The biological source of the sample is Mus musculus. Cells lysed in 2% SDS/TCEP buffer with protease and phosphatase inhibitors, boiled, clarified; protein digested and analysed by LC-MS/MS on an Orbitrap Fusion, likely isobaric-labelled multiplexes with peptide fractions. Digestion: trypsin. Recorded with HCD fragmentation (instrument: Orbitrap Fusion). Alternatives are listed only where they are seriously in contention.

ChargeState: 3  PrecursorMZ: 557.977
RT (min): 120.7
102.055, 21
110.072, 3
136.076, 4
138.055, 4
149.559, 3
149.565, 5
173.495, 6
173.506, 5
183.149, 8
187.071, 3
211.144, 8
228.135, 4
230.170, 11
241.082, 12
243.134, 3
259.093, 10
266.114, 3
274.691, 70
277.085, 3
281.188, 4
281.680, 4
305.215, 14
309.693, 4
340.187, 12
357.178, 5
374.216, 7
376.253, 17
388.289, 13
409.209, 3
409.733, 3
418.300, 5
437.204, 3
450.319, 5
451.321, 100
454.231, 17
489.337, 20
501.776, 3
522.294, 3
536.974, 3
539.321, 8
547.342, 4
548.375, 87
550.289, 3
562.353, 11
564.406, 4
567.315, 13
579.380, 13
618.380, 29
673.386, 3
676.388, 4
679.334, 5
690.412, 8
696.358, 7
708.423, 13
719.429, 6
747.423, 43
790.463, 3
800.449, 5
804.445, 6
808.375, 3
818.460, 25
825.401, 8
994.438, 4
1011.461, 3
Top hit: PLENLEEEGLPK(tmtpro), probability 99%
Molecular formula: C68[13C]7H123N15[15N]2O25
Explained intensity: 57%
Cleavages seen: 9 of 11
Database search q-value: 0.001
Annotated peaks:
102.055, 21 <Imm-E>
110.072, 3 <none>
136.076, 4 <none>
138.055, 4 <none>
149.559, 3 <none>
149.565, 5 <none>
173.495, 6 <none>
173.506, 5 <none>
183.149, 8 <a2+>
187.071, 3 <internal EG>
211.144, 8 <b2+>
228.135, 4 <internal NL>
230.170, 11 <none>
241.082, 12 <internal EE-H2O>
243.134, 3 <internal LE>
259.093, 10 <internal EE>
266.114, 3 <none>
274.691, 70 <y2++>
277.085, 3 <none>
281.188, 4 <none>
281.680, 4 <none>
305.215, 14 <intact tag>
309.693, 4 <none>
340.187, 12 <b3+>
357.178, 5 <internal LEN>
374.216, 7 <none>
376.253, 17 <none>
388.289, 13 <none>
409.209, 3 <none>
409.733, 3 <none>
418.300, 5 <none>
437.204, 3 <b4-NH3+>
450.319, 5 <none>
451.321, 100 <y1+>
454.231, 17 <b4+>
489.337, 20 <none>
501.776, 3 <none>
522.294, 3 <none>
536.974, 3 <none>
539.321, 8 <a5+>
547.342, 4 <none>
548.375, 87 <y2+>
550.289, 3 <b5-NH3+>
562.353, 11 <none>
564.406, 4 <none>
567.315, 13 <b5+>
579.380, 13 <none>
618.380, 29 <none>
673.386, 3 <none>
676.388, 4 <none>
679.334, 5 <b6-NH3+>
690.412, 8 <none>
696.358, 7 <b6+>
708.423, 13 <none>
719.429, 6 <none>
747.423, 43 <none>
790.463, 3 <none>
800.449, 5 <none>
804.445, 6 <none>
808.375, 3 <b7-NH3+>
818.460, 25 <none>
825.401, 8 <b7+>
994.438, 4 <b9-NH3+>
1011.461, 3 <b9+>